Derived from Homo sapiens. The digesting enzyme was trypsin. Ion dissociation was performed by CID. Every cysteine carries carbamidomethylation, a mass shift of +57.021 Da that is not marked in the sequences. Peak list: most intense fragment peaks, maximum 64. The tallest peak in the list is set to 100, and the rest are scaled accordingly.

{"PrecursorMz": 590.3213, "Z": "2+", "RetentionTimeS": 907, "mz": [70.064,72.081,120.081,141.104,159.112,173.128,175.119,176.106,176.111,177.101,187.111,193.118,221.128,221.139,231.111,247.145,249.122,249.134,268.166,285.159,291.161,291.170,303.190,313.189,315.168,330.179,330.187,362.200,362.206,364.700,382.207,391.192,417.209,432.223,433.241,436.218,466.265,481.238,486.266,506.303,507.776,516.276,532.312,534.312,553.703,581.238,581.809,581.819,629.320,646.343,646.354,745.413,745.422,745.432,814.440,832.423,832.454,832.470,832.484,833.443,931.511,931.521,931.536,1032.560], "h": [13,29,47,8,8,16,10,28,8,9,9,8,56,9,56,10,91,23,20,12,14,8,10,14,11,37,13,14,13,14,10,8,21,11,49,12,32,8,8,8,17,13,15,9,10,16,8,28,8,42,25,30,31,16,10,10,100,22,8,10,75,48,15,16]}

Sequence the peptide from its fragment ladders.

In neutral form, the 2+ precursor at m/z 590.3213 has a mass of 1178.628 Da.

We read the y series from the C-terminus, starting from water plus a proton (19.018):
y? 291.170: +272.152 = an unread stretch
y? 362.206: +71.036 = A
y? 433.241: +71.035 = A
y? 532.312: +99.071 = V
y? 646.354: +114.042 = N
y? 745.422: +99.068 = V
y? 832.454: +87.032 = S
y? 931.521: +99.067 = V
y? 1032.560: +101.039 = T
Between the last y ion and the whole peptide (MH+): 147.08 = F

What the steps support is FTVSVNVAA{272.152}; they leave the rest open.

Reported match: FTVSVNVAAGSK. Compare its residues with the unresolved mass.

- GSK: calculated 272.148, observed 272.152
The whole peptide comes to 1178.630 Da, against 1178.628 measured.

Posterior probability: 99%
Fragment matches: 72.081 = imm V, 120.081 = imm F, 221.128 = a2, 231.111 = b2-H2O, 249.122 = b2, 291.170 = y3, 313.189 = int(VNV), 315.168 = y7-NH3²⁺, 330.179 = b3-H2O, 362.206 = y4, 364.700 = y8-NH3²⁺, 417.209 = b4-H2O, 433.241 = y5, 466.265 = y10²⁺, 507.776 = y11-H2O²⁺, 516.276 = b5-H2O, 532.312 = y6, 581.809 = parent-NH3²⁺, 629.320 = y7-NH3, 646.354 = y7, 745.422 = y8, 814.440 = y9-H2O, 832.454 = y9, 931.521 = y10, 1032.560 = y11